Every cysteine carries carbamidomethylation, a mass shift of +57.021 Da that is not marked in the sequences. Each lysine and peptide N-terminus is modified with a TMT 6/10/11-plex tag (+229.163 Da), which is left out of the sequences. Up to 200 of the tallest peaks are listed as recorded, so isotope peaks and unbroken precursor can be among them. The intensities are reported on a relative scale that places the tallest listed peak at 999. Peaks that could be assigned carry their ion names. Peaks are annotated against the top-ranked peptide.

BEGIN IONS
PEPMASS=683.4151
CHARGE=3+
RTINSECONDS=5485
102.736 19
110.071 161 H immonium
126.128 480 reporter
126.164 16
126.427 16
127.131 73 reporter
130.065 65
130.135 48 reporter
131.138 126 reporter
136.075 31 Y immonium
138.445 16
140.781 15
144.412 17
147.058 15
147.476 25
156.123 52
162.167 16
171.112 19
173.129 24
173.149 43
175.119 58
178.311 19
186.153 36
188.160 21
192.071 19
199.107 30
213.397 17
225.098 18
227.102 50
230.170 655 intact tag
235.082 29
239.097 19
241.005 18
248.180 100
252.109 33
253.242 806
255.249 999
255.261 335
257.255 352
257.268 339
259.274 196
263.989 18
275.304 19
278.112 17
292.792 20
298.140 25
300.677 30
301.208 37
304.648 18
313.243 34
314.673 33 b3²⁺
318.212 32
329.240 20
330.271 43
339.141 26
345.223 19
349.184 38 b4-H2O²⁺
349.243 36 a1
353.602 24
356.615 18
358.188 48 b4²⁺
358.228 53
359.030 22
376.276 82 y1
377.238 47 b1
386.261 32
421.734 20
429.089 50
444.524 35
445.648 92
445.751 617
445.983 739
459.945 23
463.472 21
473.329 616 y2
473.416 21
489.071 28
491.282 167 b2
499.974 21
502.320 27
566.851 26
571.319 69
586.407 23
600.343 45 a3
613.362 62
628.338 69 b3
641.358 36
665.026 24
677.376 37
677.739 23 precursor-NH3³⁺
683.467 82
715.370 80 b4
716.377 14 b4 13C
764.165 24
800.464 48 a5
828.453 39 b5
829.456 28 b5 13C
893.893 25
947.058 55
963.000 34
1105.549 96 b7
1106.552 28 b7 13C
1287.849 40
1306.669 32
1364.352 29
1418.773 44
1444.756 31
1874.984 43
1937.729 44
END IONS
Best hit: FNHSLYNLKPK
Probability: 0.99
Elemental formula: C88[13C]12H157N20[15N]3O22
Calculated monoisotopic mass: 2047.2187 Da
Bond coverage: 8 of 10
Order taken from the database: Y6-N7, L8-K9

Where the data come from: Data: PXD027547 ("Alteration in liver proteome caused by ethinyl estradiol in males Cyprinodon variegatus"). Sample organism: Cyprinodon variegatus. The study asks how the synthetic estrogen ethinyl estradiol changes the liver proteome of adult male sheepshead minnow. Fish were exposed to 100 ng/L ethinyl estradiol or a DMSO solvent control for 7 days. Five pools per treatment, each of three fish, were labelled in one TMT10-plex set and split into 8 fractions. The digest was prepared with trypsin. Spectra were acquired on LTQ Orbitrap Elite.